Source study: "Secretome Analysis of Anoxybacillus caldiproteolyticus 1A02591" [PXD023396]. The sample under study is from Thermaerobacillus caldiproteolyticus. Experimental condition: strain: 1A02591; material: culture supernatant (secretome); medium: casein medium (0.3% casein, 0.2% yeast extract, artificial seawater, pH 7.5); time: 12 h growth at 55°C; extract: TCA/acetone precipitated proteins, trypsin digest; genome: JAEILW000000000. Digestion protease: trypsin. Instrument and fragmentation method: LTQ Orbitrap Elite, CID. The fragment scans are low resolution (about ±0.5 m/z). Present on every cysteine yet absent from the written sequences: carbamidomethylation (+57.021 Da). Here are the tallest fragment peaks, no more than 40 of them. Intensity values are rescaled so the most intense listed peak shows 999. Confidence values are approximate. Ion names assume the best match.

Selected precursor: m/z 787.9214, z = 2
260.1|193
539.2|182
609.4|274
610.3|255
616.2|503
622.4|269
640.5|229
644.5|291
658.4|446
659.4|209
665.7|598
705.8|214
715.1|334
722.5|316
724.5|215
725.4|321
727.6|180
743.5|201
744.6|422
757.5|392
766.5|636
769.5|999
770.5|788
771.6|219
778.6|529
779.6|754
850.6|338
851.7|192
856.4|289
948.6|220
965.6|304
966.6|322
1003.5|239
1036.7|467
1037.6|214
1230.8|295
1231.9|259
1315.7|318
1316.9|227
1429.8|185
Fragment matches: y2 at 260.1, y5 at 609.4, y6 at 722.5, y7 at 850.6, y8 at 965.6, y9 at 1036.7, y11 at 1230.8, y11++ at 616.2, y12++ at 665.7, b5 at 539.2, b6 at 610.3, b7 at 725.4, b9 at 966.6, b12 at 1315.7, b12++ at 658.4, b13++ at 715.1, b9-H2O or y8-NH3 at 948.6, p-H2O++ at 778.6, y7 iso1 at 851.7, y9 iso1 at 1037.6, y11 iso1 at 1231.9, b12 iso1 at 1316.9
Putative peptide: MNVGHADKIYSVLK, probability 99%
PTMs: none; Theoretical neutral mass: 1573.8286 Da; Precursor error: -0.3 ppm; Intensity explained: 51%; Backbone bonds with an ion: 9 of 13; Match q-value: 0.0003; Organism: Thermaerobacillus caldiproteolyticus; Precursor neutral mass: 1573.828 Da; Residues whose order the peaks leave open: M1-N2, G4-H5, Y10-V12